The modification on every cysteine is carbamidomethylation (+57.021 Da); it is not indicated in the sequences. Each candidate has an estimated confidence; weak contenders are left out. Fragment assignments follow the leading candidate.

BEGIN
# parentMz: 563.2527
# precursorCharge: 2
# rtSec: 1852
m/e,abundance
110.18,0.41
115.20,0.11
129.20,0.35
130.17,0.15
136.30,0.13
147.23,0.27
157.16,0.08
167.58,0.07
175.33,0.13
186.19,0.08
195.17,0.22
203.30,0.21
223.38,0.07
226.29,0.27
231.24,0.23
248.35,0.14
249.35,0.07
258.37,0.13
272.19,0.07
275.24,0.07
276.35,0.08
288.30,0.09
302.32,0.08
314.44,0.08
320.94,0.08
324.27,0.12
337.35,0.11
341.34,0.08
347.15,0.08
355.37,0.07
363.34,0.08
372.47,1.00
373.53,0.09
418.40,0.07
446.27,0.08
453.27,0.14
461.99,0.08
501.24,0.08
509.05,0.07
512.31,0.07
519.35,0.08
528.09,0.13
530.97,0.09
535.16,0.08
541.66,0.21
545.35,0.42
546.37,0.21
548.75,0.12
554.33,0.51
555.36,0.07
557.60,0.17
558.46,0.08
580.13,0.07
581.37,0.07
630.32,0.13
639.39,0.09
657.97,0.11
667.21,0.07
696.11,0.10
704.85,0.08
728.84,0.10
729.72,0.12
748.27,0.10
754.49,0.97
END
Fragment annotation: y1 at 147.23, y2 at 275.24, y3 at 372.47, y5^2 at 337.35, b2 at 195.17, b3 at 324.27, b4 at 453.27, b5 at 639.39, b6 at 754.49, y1-H2O at 129.20, y3-NH3 at 355.37, p-H2O^2 at 554.33, y3 iso1 at 373.53
Top candidate: HGEEWDPQK (confidence 99%)
PTMs: none; Theoretical neutral mass: 1124.4887 Da; Precursor error: +1.9 ppm; Bond coverage: 7 of 8; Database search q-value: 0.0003; Source protein: Sperm-associated antigen 7 (Spag7, Q7TNE3); Taxon: Mus musculus

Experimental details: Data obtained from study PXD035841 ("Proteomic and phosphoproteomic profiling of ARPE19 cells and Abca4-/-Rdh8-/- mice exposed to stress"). Species in the dataset: Homo sapiens and Mus musculus. Recorded for this sample: genotype: Abca4-/-Rdh8-/- double knockout; material: retina. Digested with trypsin. The mass spectrometer used was Orbitrap Fusion Lumos, with HCD as the fragmentation method. The fragment scans are low resolution (about ±0.5 m/z).